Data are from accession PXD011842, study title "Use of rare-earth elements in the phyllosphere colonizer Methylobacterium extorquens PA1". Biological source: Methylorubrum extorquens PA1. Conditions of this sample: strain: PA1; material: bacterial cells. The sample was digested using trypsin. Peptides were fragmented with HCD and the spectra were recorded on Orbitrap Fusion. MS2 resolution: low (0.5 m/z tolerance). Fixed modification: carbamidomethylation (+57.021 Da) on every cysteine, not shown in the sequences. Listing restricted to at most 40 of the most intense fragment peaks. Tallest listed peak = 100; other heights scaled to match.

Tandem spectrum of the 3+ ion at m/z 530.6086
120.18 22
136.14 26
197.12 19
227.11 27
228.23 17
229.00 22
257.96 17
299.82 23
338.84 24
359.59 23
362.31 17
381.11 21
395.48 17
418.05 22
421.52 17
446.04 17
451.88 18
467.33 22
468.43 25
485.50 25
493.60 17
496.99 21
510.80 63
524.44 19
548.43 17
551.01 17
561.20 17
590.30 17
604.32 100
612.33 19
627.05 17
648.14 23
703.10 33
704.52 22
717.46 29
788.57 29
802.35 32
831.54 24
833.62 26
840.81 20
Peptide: AGGPYDAAVALGCVIR (confidence 0.90)
Molecular formula: C69H112N20O21S
Theoretical neutral mass: 1588.8032 Da
Precursor error: +0.5 ppm
Residues the ladder does not order: A1-G3, P4-Y5, A7-V9, G12-R16
Fragment ions: {"604.32": "y5", "703.10": "y13++", "802.35": "b9", "788.57": "y7", "717.46": "y6", "136.14": "immonium Y", "493.60": "b11++", "561.20": "b6", "446.04": "b5"}